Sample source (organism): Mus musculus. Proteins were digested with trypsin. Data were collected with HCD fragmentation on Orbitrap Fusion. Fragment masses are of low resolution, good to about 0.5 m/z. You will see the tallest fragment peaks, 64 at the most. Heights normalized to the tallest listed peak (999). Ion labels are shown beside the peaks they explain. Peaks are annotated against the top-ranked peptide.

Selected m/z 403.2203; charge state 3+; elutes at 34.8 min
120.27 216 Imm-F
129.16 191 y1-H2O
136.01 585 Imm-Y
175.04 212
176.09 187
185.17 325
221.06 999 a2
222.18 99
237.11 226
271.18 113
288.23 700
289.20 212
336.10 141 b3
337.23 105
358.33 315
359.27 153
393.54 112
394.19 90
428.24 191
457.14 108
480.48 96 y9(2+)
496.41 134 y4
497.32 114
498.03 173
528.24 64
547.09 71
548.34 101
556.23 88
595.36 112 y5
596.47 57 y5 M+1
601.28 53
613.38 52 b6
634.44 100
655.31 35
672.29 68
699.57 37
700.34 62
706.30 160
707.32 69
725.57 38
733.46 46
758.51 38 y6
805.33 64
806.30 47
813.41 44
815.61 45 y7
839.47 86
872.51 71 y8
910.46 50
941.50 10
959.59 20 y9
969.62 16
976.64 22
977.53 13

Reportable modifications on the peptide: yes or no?
No, none.

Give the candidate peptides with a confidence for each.
TFSGGYVHVLK
ID confidence: 0.99

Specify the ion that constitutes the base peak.
That peak, m/z 221.06, is a2: the first 2 residues (TF), charge 1+, minus CO.